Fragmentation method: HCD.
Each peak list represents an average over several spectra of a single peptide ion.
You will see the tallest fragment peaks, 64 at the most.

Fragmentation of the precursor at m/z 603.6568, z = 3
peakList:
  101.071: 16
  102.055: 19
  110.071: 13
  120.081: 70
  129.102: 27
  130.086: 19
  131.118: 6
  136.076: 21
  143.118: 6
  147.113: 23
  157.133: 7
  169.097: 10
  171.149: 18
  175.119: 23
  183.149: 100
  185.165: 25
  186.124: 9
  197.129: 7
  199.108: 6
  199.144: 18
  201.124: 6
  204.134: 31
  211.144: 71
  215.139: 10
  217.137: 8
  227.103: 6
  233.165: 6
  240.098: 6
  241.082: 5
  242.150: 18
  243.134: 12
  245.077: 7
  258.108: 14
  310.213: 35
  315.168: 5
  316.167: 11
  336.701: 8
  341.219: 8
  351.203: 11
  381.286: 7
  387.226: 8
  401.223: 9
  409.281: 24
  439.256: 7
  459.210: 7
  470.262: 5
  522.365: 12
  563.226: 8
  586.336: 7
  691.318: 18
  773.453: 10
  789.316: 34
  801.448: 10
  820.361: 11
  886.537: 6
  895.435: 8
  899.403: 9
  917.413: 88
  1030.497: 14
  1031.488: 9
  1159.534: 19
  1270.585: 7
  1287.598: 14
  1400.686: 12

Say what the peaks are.
| m/z | ion |
|---|---|
| 147.113 | y1 +K |
| 204.134 | y2 +G |
| 351.203 | y3 +F |
| 820.361 | y7 |
| 917.413 | y8 +P |
| 459.210 | y8++ |
| 1030.497 | y9 +I |
| 1159.534 | y10 +E |
| 1287.598 | y11 +Q |
| 1400.686 | y12 +L |
| 211.144 | b2 +PL |
| 310.213 | b3 +V |
| 409.281 | b4 +V |
| 522.365 | b5 +L |
| 129.102 | y1-H2O |
| 130.086 | y1-NH3 |
| 186.124 | y2-H2O |
| 899.403 | y8-H2O |
| 183.149 | a2 |
| 381.286 | a4 |
| 171.149 | int(VV-CO) |
| 199.144 | int(VV) |
| 215.139 | int(EI-CO) |
| 240.098 | int(QE-H2O) |
| 242.150 | int(LQ) |
| 243.134 | int(EI) |
| 258.108 | int(QE) |
| 341.219 | int(VLQ) |
| 470.262 | int(VLQE) |
| 101.071 | Q immonium |
| 102.055 | E immonium |
| 120.081 | F immonium |
| 1031.488 | y9 13C |

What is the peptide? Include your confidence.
{"PLVVLQEIPEGNFFGK, carrying a sodium ion in place of a proton (+21.982 Da) at an undetermined site": "99%"}

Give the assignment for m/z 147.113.
The ion y1 accounts for m/z 147.113: the last residue (K), charge 1+.

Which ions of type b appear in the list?
b2, b3, b4 and b5.

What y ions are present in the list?
y1, y2, y3, y7, y8, y9, y10, y11 and y12.